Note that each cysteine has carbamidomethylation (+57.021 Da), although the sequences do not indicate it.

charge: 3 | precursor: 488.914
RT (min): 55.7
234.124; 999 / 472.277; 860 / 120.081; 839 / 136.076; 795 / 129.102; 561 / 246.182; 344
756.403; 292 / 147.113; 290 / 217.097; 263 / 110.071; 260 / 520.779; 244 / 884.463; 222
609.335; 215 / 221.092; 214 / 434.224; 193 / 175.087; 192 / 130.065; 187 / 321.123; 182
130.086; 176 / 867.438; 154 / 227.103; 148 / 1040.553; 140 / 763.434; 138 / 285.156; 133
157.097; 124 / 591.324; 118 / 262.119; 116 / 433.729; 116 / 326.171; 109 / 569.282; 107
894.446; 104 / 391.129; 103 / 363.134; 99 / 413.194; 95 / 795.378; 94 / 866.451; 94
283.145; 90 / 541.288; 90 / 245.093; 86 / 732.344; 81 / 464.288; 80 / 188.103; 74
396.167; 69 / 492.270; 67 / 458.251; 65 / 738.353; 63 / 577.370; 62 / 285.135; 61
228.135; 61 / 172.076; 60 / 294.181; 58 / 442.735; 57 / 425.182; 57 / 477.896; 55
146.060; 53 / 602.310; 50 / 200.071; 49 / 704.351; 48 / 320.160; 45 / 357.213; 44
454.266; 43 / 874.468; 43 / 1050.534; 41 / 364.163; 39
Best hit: NFYGVQFHPEVK 99%
PTMs: none
Elemental formula: C70H97N17O18
Theoretical neutral mass: 1463.7197 Da
Cleavages seen: 9 of 11
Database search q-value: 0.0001
Species: Dehalobacter restrictus
Precursor neutral mass: 1463.720 Da
Residues whose order the peaks leave open: N1-F2, P9-E10
Fragment annotation:
110.07  imm(H)
120.08  imm(F)
129.10  y_1-H2O+
130.09  y_1-NH3+
136.08  imm(Y)
147.11  y_1+
157.10  int. GV
221.09  int. YG
227.10  int. PE
228.14  int. VQ
234.12  a_2+
245.09  b_2-NH3+
246.18  y_2+
262.12  b_2+
285.14  int. FH
285.16  int. GVQ
320.16  int. YGV
326.17  int. PEV
357.21  y_3-H2O+
364.16  int. HPE
413.19  int. QFH
425.18  b_3+
433.73  y_7-H2O++
434.22  y_7-NH3++
442.74  y_7++
454.27  y_4-H2O+
472.28  y_4+
492.27  y_8++
520.78  y_9++
591.32  y_5-H2O+
602.31  y_10++
609.34  y_5+
756.40  y_6+
866.45  y_7-H2O+
867.44  y_7-NH3+
884.46  y_7+
1040.55  y_9+

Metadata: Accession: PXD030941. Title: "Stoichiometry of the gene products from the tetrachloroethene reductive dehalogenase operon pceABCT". The sample originates from Dehalobacter restrictus. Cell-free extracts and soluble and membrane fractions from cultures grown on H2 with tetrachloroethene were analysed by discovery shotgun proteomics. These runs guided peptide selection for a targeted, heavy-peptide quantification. The sample was digested using trypsin. Run on Orbitrap Exploris 480, fragmented with HCD.